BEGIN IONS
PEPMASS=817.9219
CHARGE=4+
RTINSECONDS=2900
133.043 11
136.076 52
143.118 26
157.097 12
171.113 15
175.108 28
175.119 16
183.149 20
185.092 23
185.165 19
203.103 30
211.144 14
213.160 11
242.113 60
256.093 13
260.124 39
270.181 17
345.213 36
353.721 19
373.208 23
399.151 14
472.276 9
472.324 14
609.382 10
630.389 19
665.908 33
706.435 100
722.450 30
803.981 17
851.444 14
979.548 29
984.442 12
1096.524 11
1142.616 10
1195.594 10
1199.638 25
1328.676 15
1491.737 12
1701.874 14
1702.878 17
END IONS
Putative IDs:
- TTGIVLDTGDGVTHTVPIYEGYC(cam)LPHAILR 0.90
Molecular formula: C146H230N38O45S; Theoretical neutral mass: 3267.6598 Da; Precursor error: -0.4 ppm; Matched intensity: 82%; Bonds covered: 14 of 29; Protein: Skeletal muscle actin 1 (ActSK1, A0A0B5J9E4); Stretches of unproven order: L6-V16, P17-I18, C23-L24, A27-L29
Fragment assignments:
y6: 706.435
b3-H2O: 242.113
Imm-Y: 136.076
b3: 260.124
a4: 345.213
b2: 203.103
y8: 979.548
a2: 175.108
internal-GI-CO: 143.118
y10: 1199.638
b2-H2O: 185.092
b4: 373.208
internal-PI-CO: 183.149
internal-IV-CO: 185.165
y6++: 353.721
internal-GIV: 270.181
y14 M+1: 1702.878
y1: 175.119
y11: 1328.676
internal-GI: 171.113
y14: 1701.874
internal-PI: 211.144
y4: 472.324
y14++: 851.444
internal-GV: 157.097
y12: 1491.737
internal-IV: 213.160
Imm-C(cam): 133.043
y5: 609.382
y9: 1142.616
b5: 472.276

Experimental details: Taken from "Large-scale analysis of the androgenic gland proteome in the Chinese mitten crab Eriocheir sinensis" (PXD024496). The sample was taken from Eriocheir sinensis. The sample: material: androgenic gland. Digestion enzyme: trypsin. The mass spectrometer used was Q Exactive HF, with HCD as the fragmentation method.